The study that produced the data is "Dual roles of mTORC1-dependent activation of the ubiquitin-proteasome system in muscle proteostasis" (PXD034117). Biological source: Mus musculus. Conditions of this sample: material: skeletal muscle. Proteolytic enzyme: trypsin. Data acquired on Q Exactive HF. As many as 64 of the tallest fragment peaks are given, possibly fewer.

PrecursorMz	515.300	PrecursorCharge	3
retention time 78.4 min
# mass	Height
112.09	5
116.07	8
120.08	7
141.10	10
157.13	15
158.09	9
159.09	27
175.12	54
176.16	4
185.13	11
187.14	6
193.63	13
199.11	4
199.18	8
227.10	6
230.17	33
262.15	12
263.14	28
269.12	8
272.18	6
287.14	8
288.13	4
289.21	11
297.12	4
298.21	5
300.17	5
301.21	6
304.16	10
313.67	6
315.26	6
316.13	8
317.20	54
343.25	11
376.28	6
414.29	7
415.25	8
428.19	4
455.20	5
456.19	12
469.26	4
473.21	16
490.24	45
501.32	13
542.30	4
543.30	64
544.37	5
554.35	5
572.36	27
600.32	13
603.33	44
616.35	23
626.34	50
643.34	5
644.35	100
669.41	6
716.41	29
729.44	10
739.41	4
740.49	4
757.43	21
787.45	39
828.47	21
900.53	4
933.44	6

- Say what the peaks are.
  y1 175.12 | y2 304.16 | y3 490.24 | y4 603.33 | y5 716.41 | y6 787.45 | y7 900.53 | b1 317.20 | b3 543.30 | b4 644.35 | b5 757.43 | b6 828.47 | y1-NH3 158.09 | y2-NH3 287.14 | y3-NH3 473.21 | b4-H2O 626.34 | b5-H2O 739.41 | a1 289.21 | a4 616.35 | a5 729.44 | int IA-CO 157.13 | int IA 185.13 | int PE-CO 199.11 | int PE 227.10 | int IW-CO 272.18 | int WE-CO 288.13 | int IAL 298.21 | int IW 300.17 | int WE 316.13 | int LIWE 542.30 | immonium R-NH3 112.09 | immonium W 159.09 | whole tag 230.17

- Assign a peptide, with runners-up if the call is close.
  (+229.16)-SPETIALIWER (fairly confident)

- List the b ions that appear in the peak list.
  b1, b3, b4, b5 and b6.

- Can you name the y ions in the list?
  y1, y2, y3, y4, y5, y6 and y7.

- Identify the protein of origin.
  Acetyl-coenzyme A synthetase 2-like, mitochondrial (Acss1, Q99NB1), residues 115 to 125.

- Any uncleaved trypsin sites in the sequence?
  No site was missed.